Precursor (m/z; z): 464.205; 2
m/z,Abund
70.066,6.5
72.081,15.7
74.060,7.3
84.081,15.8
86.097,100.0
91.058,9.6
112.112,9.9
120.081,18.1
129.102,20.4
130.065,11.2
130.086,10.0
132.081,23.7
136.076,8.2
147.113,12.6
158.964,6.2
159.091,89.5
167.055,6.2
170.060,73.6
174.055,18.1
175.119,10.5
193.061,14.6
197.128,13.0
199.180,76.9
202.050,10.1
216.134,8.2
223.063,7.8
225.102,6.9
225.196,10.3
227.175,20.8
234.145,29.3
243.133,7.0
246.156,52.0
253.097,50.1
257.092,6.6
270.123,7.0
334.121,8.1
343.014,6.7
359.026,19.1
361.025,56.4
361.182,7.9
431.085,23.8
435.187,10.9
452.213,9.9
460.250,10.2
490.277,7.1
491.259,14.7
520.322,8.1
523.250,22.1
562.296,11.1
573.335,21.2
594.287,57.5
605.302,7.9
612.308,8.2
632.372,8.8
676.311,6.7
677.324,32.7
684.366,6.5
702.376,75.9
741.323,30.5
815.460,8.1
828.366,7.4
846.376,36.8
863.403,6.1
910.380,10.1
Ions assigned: 147.11 y1 +K; 234.15 y2 +S; 452.21 y3 +W(diox); 523.25 y4 +A; 594.29 y5 +A; 741.32 y6 +M(ox); 334.12 b2 +WM(ox); 129.10 y1-H2O; 130.09 y1-NH3; 216.13 y2-H2O; 435.19 y3-NH3; 677.32 y6-CH4SO; 270.12 b2-CH4SO; 84.08 imm. K-NH3; 159.09 imm. W
Sequence: WM(ox)AAW(diox)SK
ID confidence: 0.90
Modifications: oxidation on M2 and dioxidation on W5 | Formula: C42H58N10O12S | Calculated monoisotopic mass: 926.3956 Da | Bonds covered: 6 of 6 | From protein: Ammonia-monooxygenase subunit A (amoA, F4N9Y5) | Protein's organism: Nitrososphaera viennensis | Precursor neutral mass: 926.395 Da

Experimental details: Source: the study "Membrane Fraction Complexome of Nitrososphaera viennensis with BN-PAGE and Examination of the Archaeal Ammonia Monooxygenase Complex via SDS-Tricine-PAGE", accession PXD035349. organism=Nitrososphaera viennensis EN76. Recorded for this sample: strain: EN76; material: membrane fraction; medium: freshwater medium with ammonium chloride and pyruvate; setting: continuous bioreactor culture; extract: n-dodecyl-beta-D-maltoside solubilised membrane proteins, gel bands. Protease used: trypsin. Instrument of acquisition: Q Exactive HF. These are deconvoluted peaks, so an ion of higher charge, the precursor included, can appear at its 1+ m/z.